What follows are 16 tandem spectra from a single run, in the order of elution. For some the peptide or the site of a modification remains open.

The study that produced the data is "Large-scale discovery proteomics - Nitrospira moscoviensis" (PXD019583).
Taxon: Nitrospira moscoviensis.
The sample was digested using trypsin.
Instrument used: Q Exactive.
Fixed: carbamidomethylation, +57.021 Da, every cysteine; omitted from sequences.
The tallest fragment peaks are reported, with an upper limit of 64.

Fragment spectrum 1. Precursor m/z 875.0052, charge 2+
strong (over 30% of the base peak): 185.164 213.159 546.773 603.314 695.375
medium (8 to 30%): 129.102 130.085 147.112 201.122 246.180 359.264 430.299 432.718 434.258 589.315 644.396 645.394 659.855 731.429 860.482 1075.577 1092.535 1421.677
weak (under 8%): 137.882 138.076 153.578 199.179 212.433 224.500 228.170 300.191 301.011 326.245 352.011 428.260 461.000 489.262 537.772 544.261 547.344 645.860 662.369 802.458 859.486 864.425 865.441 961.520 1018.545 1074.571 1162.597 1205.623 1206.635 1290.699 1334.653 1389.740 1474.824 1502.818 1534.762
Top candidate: RAVTPHSDIDLIALVK isolated at M+1, near certain
Modified residues: none
Cleavages seen: 10 of 15
Species: Nitrospira moscoviensis
Annotation: 546.77 b10++ | 603.31 b11++ | 213.16 internal-LV | 185.16 internal-LV-CO | 695.38 b13++ | 659.86 b12++ | 147.11 y1 | 129.10 y1-H2O | 246.18 y2 | 1092.54 b10 | 430.30 y4 | 130.09 y1-NH3 | 359.26 y3 | 201.12 internal-VT | 432.72 b8++ | 1389.74 b13 | 1474.82 a14 | 1206.64 b11 13C | 864.43 b8 | 428.26 b4 | 1502.82 b14 | 489.26 b9++ | 1205.62 b11 | 662.37 b6 | 228.17 y2-H2O | 537.77 b10-H2O++

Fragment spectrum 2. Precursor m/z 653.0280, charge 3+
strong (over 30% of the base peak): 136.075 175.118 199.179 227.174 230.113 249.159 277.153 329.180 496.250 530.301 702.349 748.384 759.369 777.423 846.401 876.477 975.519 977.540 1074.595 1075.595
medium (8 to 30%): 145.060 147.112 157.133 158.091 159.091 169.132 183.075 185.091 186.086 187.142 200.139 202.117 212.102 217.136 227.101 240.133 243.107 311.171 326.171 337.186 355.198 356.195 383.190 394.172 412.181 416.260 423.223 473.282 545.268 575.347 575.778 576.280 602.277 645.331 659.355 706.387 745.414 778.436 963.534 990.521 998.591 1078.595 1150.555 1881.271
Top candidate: AKELGLTTIALSGGN(+0.98)GGAVAR, near certain
Modified residues: deamidation on N15
Precursor error: -0.9 ppm
Cleavages seen: 11 of 20
Species: Nitrospira moscoviensis
Annotation: 530.30 y6 | 846.40 y10 | 759.37 y9 | 175.12 y1 | 702.35 y8 | 329.18 b3 | 645.33 y7 | 416.26 y4 | 473.28 y5 | 998.59 b10 | 186.09 internal-GGA | 158.09 y1-NH3 | 311.17 b3-H2O | 200.14 b2

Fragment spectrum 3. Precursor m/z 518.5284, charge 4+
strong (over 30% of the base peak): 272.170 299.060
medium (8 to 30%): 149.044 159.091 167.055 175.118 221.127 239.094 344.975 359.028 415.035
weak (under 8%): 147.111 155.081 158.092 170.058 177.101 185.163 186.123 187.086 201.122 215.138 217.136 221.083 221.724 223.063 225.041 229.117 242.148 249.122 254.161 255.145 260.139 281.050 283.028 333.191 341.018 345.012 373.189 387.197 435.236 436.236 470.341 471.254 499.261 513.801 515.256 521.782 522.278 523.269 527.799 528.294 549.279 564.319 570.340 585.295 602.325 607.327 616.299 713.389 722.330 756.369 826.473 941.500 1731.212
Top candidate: ELRGEKIDIITWTQDPR isolated at M+1, near certain
Modified residues: none
Cleavages seen: 10 of 16
Species: Nitrospira moscoviensis
Annotation: 272.17 y2 | 159.09 W immonium | 175.12 y1 | 249.12 y4-H2O++ | 471.25 b8++ | 713.39 b6 | 941.50 b8 | 616.30 y5 | 215.14 a2 | 826.47 b7 | 585.30 b5 | 255.15 y2-NH3 | 515.26 y4 | 527.80 b9++ | 254.16 y2-H2O | 158.09 y1-NH3 | 387.20 y3

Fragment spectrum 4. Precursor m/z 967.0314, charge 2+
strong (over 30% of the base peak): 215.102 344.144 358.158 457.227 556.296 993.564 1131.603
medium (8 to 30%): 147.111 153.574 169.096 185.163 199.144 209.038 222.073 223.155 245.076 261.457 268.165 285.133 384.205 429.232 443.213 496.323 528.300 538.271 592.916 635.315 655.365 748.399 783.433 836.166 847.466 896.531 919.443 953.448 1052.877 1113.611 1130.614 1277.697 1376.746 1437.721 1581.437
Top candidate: VDEIVVFHPLGTEHLVK isolated at M+1, near certain
Modified residues: none
Cleavages seen: 10 of 16
Species: Nitrospira moscoviensis
Annotation: 344.14 b3 | 993.56 y9 | 457.23 b4 | 215.10 b2 | 358.16 internal-DEI | 556.30 b5 | 1131.60 b10-H2O | 635.32 internal-PLGTEH | 1277.70 y11 | 429.23 a4 | 245.08 internal-DE | 783.43 y7 | 655.37 b6 | 285.13 internal-FH | 496.32 y4 | 384.21 internal-VFH | 528.30 a5 | 1113.61 y10-NH3 | 1130.61 y10 | 199.14 internal-VV | 268.17 internal-PLG | 147.11 y1

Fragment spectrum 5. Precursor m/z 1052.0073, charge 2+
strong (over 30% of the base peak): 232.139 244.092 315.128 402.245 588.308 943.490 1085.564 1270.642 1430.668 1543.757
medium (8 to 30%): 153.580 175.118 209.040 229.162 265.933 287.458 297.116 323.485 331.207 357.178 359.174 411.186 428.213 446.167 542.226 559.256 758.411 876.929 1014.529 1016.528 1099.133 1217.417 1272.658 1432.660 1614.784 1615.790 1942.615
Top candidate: MLNEAICGGAAAGQGLGEAVGR isolated at M+1, near certain
Modified residues: only the fixed ones
Cleavages seen: 14 of 21
Species: Nitrospira moscoviensis
Annotation: 1430.67 y16 | 1270.64 y15 | 315.13 internal-NEA | 943.49 y10 | 232.14 y2 | 1085.56 y12 | 244.09 internal-NE | 588.31 y6 | 1543.76 y17 | 402.25 y4 | 1014.53 y11 | 1615.79 y18 13C | 758.41 y8 | 559.26 b5 | 175.12 y1 | 1614.78 y18 | 359.17 b3 | 428.21 internal-LNEA | 542.23 b5-NH3 | 331.21 y3 | 297.12 internal-NEA-H2O

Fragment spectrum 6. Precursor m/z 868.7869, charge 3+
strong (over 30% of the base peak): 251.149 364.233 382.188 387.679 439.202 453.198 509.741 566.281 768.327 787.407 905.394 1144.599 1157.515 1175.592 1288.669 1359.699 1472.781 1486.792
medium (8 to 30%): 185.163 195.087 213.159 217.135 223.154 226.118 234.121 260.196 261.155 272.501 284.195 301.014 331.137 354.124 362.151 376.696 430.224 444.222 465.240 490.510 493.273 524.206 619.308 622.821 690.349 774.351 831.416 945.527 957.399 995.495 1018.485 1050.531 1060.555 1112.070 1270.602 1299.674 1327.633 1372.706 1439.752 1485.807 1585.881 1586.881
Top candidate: LMHGEEAHLLLALDDEERASLLK isolated at M+1, near certain
Modified residues: none
Cleavages seen: 12 of 22
Species: Nitrospira moscoviensis
Annotation: 453.20 b8++ | 1359.70 y12 | 509.74 b9++ | 1175.59 y10 | 1472.78 y13 | 439.20 b4 | 566.28 b10++ | 1288.67 y11 | 364.23 internal-HLL | 382.19 b3 | 768.33 b7 | 905.39 b8 | 1586.88 y14 13C | 1060.56 y9 | 945.53 y8 | 217.14 a2 | 1018.49 b9 | 1585.88 y14 | 622.82 b11++ | 260.20 y2

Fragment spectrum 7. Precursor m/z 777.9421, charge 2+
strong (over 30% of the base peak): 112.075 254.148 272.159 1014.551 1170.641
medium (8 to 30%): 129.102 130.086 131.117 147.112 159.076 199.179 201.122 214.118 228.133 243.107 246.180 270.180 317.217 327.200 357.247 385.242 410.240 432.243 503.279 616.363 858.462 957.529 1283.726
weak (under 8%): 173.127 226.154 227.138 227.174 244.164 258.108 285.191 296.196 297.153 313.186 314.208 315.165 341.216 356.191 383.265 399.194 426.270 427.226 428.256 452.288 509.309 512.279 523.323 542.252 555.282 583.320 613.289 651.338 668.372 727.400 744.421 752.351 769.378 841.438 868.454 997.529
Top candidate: ASILK(+27.99)GVNQLADAVK, very likely
Modified residues: formylation on K5
Precursor error: -5.2 ppm
Cleavages seen: 13 of 14
Species: Nitrospira moscoviensis
Annotation: 254.15 b3-H2O | 1014.55 y10 | 272.16 b3 | 1170.64 y11 | 270.18 internal-LK(+27.99) | 858.46 y8 | 503.28 y5 | 432.24 y4 | 147.11 y1 | 616.36 y6 | 317.22 y3 | 129.10 y1-H2O | 385.24 b4 | 243.11 internal-NQ | 1283.73 y12 | 130.09 y1-NH3 | 199.18 internal-IL-CO | 357.25 a4 | 327.20 internal-LK(+27.99)G | 957.53 y9 | 214.12 internal-K(+27.99)G | 201.12 internal-SI | 159.08 b2 | 246.18 y2 | 356.19 internal-NQL | 227.17 internal-IL | 383.27 internal-ILK(+27.99) | 427.23 internal-K(+27.99)GVN | 173.13 internal-SI-CO | 744.42 y7 | 313.19 internal-K(+27.99)GV | 258.11 internal-ADA | 727.40 y7-NH3 | 841.44 y8-NH3 | 296.20 internal-SIL-H2O | 399.19 internal-GVNQ | 523.32 b5-H2O | 314.21 internal-SIL | 244.16 a3 | 997.53 y10-NH3 | 426.27 internal-LK(+27.99)GV

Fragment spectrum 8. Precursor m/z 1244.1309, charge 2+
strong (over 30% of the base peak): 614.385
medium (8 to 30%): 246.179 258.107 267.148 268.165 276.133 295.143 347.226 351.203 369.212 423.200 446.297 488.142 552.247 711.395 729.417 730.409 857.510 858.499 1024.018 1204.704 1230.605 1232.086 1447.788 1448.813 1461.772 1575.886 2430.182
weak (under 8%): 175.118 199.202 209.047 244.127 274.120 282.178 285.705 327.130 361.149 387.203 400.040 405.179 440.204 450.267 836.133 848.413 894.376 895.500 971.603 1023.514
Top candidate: FFQESCLLEQSFIKDPAVTVK isolated at M+1, near certain
Modified residues: only the fixed ones
Cleavages seen: 11 of 20
Species: Nitrospira moscoviensis
Annotation: 614.39 y6 | 347.23 y3 | 267.15 a2 | 552.25 b4 | 258.11 internal-QE | 268.17 internal-PAV | 729.42 y7 | 857.51 y8 | 1204.70 y11 | 423.20 b3 | 369.21 internal-PAVT | 1461.77 y13 | 246.18 y2 | 1024.02 y18-NH3++ | 295.14 b2 | 276.13 internal-FQ | 711.40 y7-H2O | 446.30 y4 | 387.20 internal-CLL | 274.12 internal-CL | 1023.51 y18-H2O++ | 405.18 internal-FQE | 894.38 b7-H2O | 244.13 internal-KD

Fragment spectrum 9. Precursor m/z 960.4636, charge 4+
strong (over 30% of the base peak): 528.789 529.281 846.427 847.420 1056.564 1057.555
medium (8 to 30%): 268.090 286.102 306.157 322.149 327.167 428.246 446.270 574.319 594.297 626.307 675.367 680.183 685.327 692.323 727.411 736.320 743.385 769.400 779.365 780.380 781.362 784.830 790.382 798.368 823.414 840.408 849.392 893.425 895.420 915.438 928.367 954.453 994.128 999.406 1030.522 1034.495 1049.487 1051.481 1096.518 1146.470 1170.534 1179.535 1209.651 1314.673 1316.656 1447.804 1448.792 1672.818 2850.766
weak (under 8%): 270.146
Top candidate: DTSEAETGHAFGHLDFLKEVGDPATGVPIGN(+0.98)TEANLK, likely; alternatively DTSEAETGHAFGHLDFLKEVGDPATGVPIGNTEANLK isolated at M+1, long shot
Species: Nitrospira moscoviensis
Annotation for the leading candidate: 1057.56 y10 | 529.28 y10++ | 847.42 y8 | 1314.67 y13 | 675.37 y6 | 1170.53 b22-NH3++ | 574.32 y5 | 784.83 b15++ | 999.41 b10 | 928.37 b9 | 790.38 y7 | 1146.47 b11 | 428.25 y4-NH3 | 286.10 b3-H2O | 327.17 internal-PATG | 270.15 internal-PAT

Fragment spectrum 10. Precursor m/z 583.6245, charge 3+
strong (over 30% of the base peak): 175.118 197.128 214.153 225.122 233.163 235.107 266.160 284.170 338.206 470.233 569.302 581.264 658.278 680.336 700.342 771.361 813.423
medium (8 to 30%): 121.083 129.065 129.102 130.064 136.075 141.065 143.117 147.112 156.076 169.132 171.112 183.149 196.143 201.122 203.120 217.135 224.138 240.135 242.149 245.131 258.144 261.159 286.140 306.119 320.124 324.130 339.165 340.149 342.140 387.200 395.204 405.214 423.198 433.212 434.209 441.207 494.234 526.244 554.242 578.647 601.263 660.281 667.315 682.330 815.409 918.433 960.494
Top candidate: QLDFN(+0.98)GLFLMVGEHK, very likely
Modified residues: deamidation on N5
Precursor error: -5.0 ppm
Cleavages seen: 8 of 14
Species: Nitrospira moscoviensis
Annotation: 700.34 y6 | 284.17 y2 | 569.30 y5 | 470.23 y4 | 813.42 y7 | 266.16 y2-H2O | 214.15 a2 | 771.36 b7-H2O | 658.28 b6-H2O | 233.16 internal-LF-CO | 225.12 b2-NH3 | 129.10 y1-H2O | 960.49 y8 | 324.13 internal-GEH | 147.11 y1 | 217.14 internal-LM-CO | 601.26 b5-H2O | 423.20 internal-VGEH | 286.14 internal-N(+0.98)GL | 261.16 internal-LF | 918.43 b8-H2O | 306.12 internal-GEH-H2O | 340.15 b3-NH3 | 320.12 internal-FN(+0.98)G | 395.20 y3-H2O | 682.33 y6-H2O | 143.12 internal-GL-CO | 245.13 internal-LM | 339.17 b3-H2O | 171.11 internal-GL | 242.15 b2 | 224.14 b2-H2O

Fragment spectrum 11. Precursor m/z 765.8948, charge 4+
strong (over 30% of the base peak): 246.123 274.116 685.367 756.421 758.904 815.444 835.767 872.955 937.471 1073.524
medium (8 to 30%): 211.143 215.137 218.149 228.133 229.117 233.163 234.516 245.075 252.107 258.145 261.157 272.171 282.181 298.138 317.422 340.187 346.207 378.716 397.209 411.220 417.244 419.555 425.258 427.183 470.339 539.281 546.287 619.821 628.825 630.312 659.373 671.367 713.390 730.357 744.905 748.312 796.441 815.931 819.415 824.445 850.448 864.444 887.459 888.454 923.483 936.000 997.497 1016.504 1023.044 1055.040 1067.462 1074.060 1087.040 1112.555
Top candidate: RPGRFELANGGTLFLDEIGEMPLEAQAK isolated at M+1, near certain
Modified residues: none
Cleavages seen: 15 of 27
Species: Nitrospira moscoviensis
Annotation: 872.96 b16++ | 937.47 b17++ | 756.42 y7 | 685.37 b13++ | 758.90 b14++ | 1073.52 y10 | 815.44 b15++ | 628.83 b12++ | 211.14 internal-PL | 1087.04 b20++ | 864.44 b16-NH3++ | 229.12 internal-LD | 887.46 y8 | 619.82 b12-H2O++ | 218.15 y2 | 378.72 y7++ | 539.28 internal-PLEAQ | 417.24 y4 | 546.29 y5 | 1016.50 y9 | 245.08 internal-DE | 411.22 internal-PLEA | 340.19 internal-PLE | 261.16 internal-LF | 419.56 b12+++ | 215.14 internal-TL | 659.37 y6 | 233.16 internal-LF-CO | 346.21 y3

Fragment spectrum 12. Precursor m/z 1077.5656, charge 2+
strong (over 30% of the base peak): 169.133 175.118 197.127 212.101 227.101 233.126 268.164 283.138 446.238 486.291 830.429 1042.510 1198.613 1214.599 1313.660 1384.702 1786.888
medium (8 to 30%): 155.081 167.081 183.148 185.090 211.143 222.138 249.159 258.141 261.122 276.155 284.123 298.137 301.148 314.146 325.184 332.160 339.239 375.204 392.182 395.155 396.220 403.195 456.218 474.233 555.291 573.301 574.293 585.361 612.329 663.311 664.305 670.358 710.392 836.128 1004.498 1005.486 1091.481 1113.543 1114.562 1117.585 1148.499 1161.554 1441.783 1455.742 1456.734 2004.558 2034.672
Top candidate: GLPVPSFAAVTAPDALAEAAER isolated at M+1, near certain
Modified residues: none
Cleavages seen: 12 of 21
Species: Nitrospira moscoviensis
Annotation: 1042.51 y10 | 268.16 b3 | 1214.60 y12 | 1786.89 y18 | 175.12 y1 | 1384.70 y14 | 830.43 y8 | 1313.66 y13 | 446.24 y4 | 474.23 internal-PSFAA | 314.15 internal-PSF-H2O | 403.20 internal-PSFA | 573.30 internal-PSFAAV | 332.16 internal-PSF | 1456.73 y15 13C | 1113.54 y11 | 1455.74 y15 | 284.12 internal-APD | 375.20 y3

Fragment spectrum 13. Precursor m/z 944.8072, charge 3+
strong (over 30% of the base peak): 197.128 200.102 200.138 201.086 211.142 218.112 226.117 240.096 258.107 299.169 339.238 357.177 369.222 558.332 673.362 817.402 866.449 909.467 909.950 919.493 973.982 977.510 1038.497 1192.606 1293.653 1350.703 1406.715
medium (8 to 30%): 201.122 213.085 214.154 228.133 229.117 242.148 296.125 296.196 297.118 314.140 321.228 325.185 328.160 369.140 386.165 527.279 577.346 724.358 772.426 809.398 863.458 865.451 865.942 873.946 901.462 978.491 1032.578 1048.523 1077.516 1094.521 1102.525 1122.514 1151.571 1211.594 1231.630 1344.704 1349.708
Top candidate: IQESH(+15.99)ITLGHVLCELAEEQLLGQQA, long shot
Annotation: 200.10 y2-H2O | 201.09 y2-NH3 | 218.11 y2 | 1038.50 b18++ | 817.40 b14++ | 977.51 b9-H2O | 909.47 b16++ | 299.17 internal-LGQ | 973.98 b17++ | 242.15 b2 | 873.95 b15++ | 214.15 a2 | 386.17 y4-NH3 | 1102.53 b19++ | 978.49 b9-NH3 | 328.16 y3-H2O | 1344.70 b12 | 724.36 b6 | 1231.63 b11

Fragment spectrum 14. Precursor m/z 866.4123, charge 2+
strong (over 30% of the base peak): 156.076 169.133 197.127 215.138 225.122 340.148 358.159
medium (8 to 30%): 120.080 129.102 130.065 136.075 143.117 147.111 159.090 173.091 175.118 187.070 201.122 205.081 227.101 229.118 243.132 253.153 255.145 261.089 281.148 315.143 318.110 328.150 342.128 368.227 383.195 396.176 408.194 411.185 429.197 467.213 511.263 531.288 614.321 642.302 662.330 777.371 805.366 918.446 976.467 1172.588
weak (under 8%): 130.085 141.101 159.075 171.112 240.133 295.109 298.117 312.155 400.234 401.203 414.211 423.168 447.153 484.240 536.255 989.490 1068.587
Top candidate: EIDAMPVWQMYLVH, near certain
Modified residues: none
Precursor error: -3.5 ppm
Cleavages seen: 10 of 13
Annotation: 340.15 b3-H2O | 197.13 internal-PV | 215.14 a2 | 156.08 y1 | 358.16 b3 | 225.12 b2-H2O | 169.13 internal-PV-CO | 511.26 internal-PVWQ | 805.37 internal-PVWQMY | 429.20 b4 | 642.30 internal-PVWQM | 159.09 W immonium | 136.08 Y immonium | 411.19 b4-H2O | 315.14 internal-WQ | 255.15 y2 | 243.13 b2 | 187.07 internal-DA | 1172.59 y9 | 229.12 internal-ID | 201.12 internal-ID-CO | 976.47 y7 | 662.33 y5 | 318.11 internal-DAM | 531.29 y4 | 368.23 y3 | 408.19 internal-MYL | 536.26 internal-QMYL | 159.08 internal-DA-CO | 401.20 a4 | 423.17 internal-QMY | 414.21 internal-VWQ | 295.11 internal-MY

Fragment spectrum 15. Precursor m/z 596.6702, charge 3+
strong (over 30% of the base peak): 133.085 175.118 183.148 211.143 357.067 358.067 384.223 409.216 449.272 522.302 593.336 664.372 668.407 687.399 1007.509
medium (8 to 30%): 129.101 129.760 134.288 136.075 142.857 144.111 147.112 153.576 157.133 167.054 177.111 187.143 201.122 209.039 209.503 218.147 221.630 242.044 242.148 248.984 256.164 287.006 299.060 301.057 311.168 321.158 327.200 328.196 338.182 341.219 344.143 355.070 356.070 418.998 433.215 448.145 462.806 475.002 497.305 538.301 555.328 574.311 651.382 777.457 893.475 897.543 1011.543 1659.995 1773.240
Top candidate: (+43.01)-KGVVQILDDLAALAYR, toss-up
Annotation: 593.34 y5 | 664.37 y6 | 409.22 y3 | 522.30 y4 | 175.12 y1 | 668.41 b6 | 1007.51 y9 | 384.22 internal-GVVQ | 651.38 b6-NH3 | 1011.54 b9 | 555.33 b5 | 136.08 Y immonium | 311.17 b3-NH3 | 538.30 b5-NH3 | 777.46 y7 | 344.14 internal-LDD | 328.20 b3 | 256.16 internal-GVV | 338.18 y2 | 327.20 internal-VVQ | 341.22 internal-VQI | 321.16 y2-NH3 | 144.11 a1

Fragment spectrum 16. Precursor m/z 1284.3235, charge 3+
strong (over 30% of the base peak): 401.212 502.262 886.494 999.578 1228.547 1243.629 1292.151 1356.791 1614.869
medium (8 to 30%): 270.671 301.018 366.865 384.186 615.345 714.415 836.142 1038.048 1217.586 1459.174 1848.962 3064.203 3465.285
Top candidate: GDVLEIDNPAELPPPNSIESFEEPFILATVITPER isolated at M+2, very likely
Modified residues: none
Cleavages seen: 11 of 34
Species: Nitrospira moscoviensis
Annotation: 1356.79 y12 | 502.26 y4 | 401.21 y3 | 1243.63 y22++ | 1292.15 y23++ | 1614.87 y14 | 886.49 y8 | 999.58 y9 | 1848.96 y16 | 384.19 y3-NH3 | 615.35 y5 | 714.42 y6